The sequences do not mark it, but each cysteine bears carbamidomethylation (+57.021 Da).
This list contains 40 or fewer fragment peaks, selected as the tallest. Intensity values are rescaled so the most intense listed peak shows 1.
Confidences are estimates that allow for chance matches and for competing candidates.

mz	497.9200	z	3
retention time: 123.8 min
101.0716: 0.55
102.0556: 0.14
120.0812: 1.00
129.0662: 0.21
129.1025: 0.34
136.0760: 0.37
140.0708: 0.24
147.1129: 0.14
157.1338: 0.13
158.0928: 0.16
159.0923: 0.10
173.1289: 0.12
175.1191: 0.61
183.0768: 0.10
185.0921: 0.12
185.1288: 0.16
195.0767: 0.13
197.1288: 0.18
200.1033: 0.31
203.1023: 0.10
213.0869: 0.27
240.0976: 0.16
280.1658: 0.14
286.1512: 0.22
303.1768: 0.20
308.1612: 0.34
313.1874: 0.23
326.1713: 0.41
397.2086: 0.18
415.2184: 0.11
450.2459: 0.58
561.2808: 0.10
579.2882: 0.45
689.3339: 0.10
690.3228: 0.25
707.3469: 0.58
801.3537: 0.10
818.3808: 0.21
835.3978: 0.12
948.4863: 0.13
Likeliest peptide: ETLAQ[+0.9840]LQQEFQR
Reliability: good
Modifications: deamidation on Q5
Elemental formula: C64H102N18O23
Species: Homo sapiens
Fragment annotation: y1 = 175.1191, y2 = 303.1768, y3 = 450.2459, y4 = 579.2882, y5 = 707.3469, y6 = 835.3978, y7 = 948.4863, b4 = 415.2184, y1-NH3 = 158.0928, y2-NH3 = 286.1512, y4-H2O = 561.2808, y5-H2O = 689.3339, y5-NH3 = 690.3228, y6-NH3 = 818.3808, b2-H2O = 213.0869, b3-H2O = 326.1713, b4-H2O = 397.2086, a1 = 102.0556, a2 = 203.1023, int LA-CO = 157.1338, int LA = 185.1288, imm Q = 101.0716, imm F = 120.0812

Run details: The biological source of the sample is Homo sapiens. The sample: strain: ZR-75-1; material: cultured breast cancer cells; health: breast carcinoma cell line; method: label-free LC-MS/MS, Q Exactive. For digestion, trypsin was used. Fragmented by HCD.